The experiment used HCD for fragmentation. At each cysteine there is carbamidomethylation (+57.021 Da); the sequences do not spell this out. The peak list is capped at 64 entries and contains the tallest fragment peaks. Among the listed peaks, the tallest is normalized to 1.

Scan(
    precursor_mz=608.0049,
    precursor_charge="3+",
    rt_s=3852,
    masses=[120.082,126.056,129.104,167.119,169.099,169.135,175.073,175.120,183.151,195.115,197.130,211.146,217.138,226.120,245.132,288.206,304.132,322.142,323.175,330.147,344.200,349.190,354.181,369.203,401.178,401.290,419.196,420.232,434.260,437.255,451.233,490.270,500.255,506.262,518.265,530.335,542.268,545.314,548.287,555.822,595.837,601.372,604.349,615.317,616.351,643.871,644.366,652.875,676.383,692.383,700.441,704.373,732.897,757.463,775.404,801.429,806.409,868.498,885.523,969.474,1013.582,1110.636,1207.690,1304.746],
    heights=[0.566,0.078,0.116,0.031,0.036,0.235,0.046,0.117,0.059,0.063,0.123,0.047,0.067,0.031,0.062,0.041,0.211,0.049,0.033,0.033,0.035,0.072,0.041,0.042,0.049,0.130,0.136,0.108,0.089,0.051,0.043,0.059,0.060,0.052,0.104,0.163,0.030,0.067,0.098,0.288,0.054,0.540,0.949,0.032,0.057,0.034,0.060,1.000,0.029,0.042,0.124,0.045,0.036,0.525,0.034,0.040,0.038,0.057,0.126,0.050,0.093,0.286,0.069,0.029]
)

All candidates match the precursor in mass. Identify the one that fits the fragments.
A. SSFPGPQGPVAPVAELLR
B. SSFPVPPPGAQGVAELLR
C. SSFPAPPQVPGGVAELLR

B fits best.

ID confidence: 99%
Peaks accounted for:
652.875: y13²⁺
604.349: y12²⁺
120.082: imm. F
601.372: y5
757.463: y7
555.822: y11²⁺
1110.636: y11
169.135: PV-CO internal
304.132: b3-H2O
530.335: y4
419.196: b4
401.290: y3
885.523: y8
700.441: y6
197.130: PV internal
175.120: y1
518.265: b5
548.287: PPPGAQ internal
1013.582: y10
434.260: y8-H2O²⁺
349.190: PPPG internal
1207.690: y12
545.314: PVPPPG internal
195.115: PP internal
245.132: FP internal
644.366: y13-NH3²⁺
500.255: b5-H2O
490.270: a5
868.498: y8-NH3
595.837: y12-NH3²⁺
322.142: b3
175.073: b2
451.233: PPGAQ internal
288.206: y2
354.181: PGAQ internal
344.200: FPV internal
643.871: y13-H2O²⁺
323.175: PPGA internal
615.317: b6
167.119: PP-CO internal
226.120: PGA internal
1304.746: y13